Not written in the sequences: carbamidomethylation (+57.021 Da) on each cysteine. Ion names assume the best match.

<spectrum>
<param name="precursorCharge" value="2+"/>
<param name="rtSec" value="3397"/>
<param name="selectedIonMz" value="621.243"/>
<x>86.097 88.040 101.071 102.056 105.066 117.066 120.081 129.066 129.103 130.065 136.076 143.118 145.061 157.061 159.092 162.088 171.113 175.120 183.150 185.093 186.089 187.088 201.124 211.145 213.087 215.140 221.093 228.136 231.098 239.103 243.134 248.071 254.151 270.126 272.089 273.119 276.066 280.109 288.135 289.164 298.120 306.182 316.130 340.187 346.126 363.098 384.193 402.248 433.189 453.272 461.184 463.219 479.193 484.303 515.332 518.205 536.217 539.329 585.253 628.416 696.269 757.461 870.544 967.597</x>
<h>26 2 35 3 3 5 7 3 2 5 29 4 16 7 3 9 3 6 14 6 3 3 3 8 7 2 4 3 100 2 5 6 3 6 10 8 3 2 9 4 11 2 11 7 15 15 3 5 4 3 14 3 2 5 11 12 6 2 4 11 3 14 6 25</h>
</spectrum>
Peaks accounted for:
- immonium L/I, 86.097
- immonium D, 88.040
- a1+, 102.056
- immonium Y, 136.076
- int(GI-CO), 143.118
- immonium W, 159.092
- int(GI), 171.113
- int(IS), 201.124
- y2-H2O+, 213.087
- int(YG), 221.093
- y2+, 231.098
- int(SC), 248.071
- int(CD), 276.066
- a2+, 288.135
- b2-H2O+, 298.120
- b2+, 316.130
- y3+, 346.126
- int(SCD), 363.098
- b3-H2O+, 461.184
- b3+, 479.193
- b4-H2O+, 518.205
- b4+, 536.217
Proposed sequence: EWYGISCDPD
Assignment confidence: 0.99
Mods: only the fixed ones
Intensity explained: 51%
Cleavages seen: 5 of 9
Neutral mass: 1240.471 Da
Order not fixed by the main ion series: E1-W2, I5-C7, P9-D10

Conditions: Recorded for this sample: organism: Arabidopsis thaliana; strain: Columbia; material: submerged culture medium; genotype: wild type; medium: B5 liquid medium with 1% sucrose; extract: Lys-C/trypsin digest. For digestion, trypsin was used. MS2 spectra: HCD, acquired on Q Exactive.